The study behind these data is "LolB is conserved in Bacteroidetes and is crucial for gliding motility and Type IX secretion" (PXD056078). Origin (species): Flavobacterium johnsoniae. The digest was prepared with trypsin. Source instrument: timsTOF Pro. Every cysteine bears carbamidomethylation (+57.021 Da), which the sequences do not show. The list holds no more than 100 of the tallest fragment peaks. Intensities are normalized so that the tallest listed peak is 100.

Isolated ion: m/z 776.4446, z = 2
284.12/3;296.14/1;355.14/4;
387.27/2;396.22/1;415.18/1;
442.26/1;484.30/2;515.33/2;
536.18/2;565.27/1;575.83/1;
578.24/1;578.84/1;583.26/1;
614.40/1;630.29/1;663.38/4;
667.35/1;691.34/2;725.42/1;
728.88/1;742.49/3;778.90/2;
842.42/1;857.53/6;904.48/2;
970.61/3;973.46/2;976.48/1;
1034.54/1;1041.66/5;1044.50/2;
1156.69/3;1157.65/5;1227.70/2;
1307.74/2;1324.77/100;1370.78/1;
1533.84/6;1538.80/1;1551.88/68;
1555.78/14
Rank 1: NIPADAIDKVQVLR
Confidence in the match: 0.99
PTMs: none; Elemental formula: C68H118N20O21; Monoisotopic mass: 1550.8780 Da; Precursor mass error: -2.2 ppm; Cleavages seen: 10 of 13; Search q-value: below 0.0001; Order taken from the database: N1-I2, V12-R14
Explained peaks: 387.27 is y3 +VLR, 515.33 is y4 +Q, 614.40 is y5 +V, 742.49 is y6 +K, 857.53 is y7 +D, 970.61 is y8 +I, 1041.66 is y9 +A, 1156.69 is y10 +D, 578.84 is y10++, 1227.70 is y11 +A, 1324.77 is y12 +P, 396.22 is b4, 1307.74 is y12-NH3, 565.27 is b6-NH3, 284.12 is int PAD, 415.18 is int DAID